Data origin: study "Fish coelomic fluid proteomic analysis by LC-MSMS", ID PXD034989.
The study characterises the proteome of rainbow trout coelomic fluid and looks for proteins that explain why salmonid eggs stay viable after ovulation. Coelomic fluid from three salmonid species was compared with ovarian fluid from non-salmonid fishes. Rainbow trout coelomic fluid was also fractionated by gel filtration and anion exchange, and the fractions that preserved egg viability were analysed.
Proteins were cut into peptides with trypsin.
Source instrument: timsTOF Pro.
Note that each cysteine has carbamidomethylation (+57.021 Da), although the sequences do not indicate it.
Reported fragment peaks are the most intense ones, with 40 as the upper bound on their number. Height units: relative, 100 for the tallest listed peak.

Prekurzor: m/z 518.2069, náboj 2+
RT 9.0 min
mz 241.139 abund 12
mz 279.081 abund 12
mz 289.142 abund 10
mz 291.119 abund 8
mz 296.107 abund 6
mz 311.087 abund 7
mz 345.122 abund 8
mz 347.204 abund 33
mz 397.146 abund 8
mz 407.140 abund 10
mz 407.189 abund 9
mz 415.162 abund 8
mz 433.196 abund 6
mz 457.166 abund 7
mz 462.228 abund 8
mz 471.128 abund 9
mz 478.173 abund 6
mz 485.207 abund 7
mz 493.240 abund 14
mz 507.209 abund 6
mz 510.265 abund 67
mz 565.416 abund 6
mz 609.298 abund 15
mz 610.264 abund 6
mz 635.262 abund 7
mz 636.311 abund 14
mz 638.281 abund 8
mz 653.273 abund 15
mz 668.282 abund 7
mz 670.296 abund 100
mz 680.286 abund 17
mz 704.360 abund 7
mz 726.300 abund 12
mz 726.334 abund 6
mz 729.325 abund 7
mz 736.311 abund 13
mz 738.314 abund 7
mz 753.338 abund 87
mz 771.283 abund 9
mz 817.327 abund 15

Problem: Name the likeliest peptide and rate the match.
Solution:
#1 SMM(+15.99)CYATR - secure

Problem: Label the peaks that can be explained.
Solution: 670.296: y5 | 753.338: y6-CH4SO | 510.265: y4 | 347.204: y3 | 817.327: y6 | 653.273: y5-NH3 | 493.240: y4-NH3